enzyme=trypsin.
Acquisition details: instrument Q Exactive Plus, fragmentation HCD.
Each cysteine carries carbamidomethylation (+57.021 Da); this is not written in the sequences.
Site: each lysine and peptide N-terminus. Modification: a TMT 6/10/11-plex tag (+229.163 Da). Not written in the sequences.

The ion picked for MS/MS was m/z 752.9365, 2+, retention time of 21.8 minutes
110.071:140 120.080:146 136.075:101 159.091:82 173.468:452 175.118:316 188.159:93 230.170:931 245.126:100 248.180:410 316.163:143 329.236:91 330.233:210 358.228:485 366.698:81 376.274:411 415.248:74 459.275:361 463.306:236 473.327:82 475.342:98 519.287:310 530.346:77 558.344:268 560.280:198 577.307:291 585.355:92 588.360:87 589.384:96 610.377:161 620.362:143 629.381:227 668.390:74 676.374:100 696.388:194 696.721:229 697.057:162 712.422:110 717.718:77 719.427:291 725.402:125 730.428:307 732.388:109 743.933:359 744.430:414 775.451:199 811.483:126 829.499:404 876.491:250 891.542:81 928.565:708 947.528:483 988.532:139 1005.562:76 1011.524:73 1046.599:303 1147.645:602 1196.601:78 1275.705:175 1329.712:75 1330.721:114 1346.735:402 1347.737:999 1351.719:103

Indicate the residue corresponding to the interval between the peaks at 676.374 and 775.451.
The spacing comes out at 99.077. That corresponds to valine (V), residue mass 99.068.

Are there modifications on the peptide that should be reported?
The answer is no.

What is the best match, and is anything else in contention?
QTVATVVPFASR (confident, 99%)

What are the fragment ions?
imm F (120.080), y1+ (175.118), intact tag (230.170), y2-NH3+ (245.126), y3-NH3+ (316.163), a1+ (330.233), b1+ (358.228), b2+ (459.275), a3+ (530.346), b3+ (558.344), y5-NH3+ (560.280), y5+ (577.307), b4+ (629.381), y6+ (676.374), b5-H2O+ (712.422), b5+ (730.428), parent-H2O++ (743.933), parent-NH3++ (744.430), y7+ (775.451), b6-H2O+ (811.483), b6+ (829.499), y8+ (876.491), b7+ (928.565), y9+ (947.528), y10+ (1046.599), y11+ (1147.645)

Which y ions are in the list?
y1, y5, y6, y7, y8, y9, y10 and y11.

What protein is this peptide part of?
N-acetyltransferase-like protein (CTHT_0018880, G0S2X9, Chaetomium thermophilum), residues 45 to 56.

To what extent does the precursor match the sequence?
Expected m/z 752.9379; deviation -1.8 ppm.

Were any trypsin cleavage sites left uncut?
Missed cleavages: none.